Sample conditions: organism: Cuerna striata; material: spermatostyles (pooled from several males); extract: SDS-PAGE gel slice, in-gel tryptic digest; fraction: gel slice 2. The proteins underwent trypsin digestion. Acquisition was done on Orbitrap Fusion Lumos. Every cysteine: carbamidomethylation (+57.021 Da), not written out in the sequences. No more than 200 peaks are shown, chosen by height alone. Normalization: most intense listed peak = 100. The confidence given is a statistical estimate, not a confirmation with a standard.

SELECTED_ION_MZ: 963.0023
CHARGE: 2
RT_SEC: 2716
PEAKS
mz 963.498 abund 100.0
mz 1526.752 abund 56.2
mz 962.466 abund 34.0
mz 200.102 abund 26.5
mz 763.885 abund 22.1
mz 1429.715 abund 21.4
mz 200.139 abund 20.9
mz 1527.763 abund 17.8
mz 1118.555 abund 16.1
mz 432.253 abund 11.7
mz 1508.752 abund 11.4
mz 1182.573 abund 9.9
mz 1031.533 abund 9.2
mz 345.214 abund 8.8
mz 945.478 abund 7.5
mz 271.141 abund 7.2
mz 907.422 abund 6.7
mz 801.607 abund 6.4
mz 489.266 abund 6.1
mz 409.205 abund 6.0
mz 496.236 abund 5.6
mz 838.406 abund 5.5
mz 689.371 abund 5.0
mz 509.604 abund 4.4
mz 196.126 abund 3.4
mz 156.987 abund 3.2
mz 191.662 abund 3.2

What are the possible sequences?
AQAKPPVDSPSSASIGSPTK (secure)

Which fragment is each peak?
1526.752 is y16 | 200.102 is b2 | 763.885 is y16^2+ | 1429.715 is y15 | 200.139 is internal-AK | 1527.763 is y16 iso1 | 1118.555 is y12 | 432.253 is y4 | 1508.752 is y16-H2O | 1031.533 is y11 | 345.214 is y3 | 271.141 is b3 | 489.266 is y5 | 409.205 is internal-PPVD | 496.236 is internal-PPVDS | 689.371 is y7

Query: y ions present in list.
y3, y4, y5, y7, y11, y12, y15 and y16.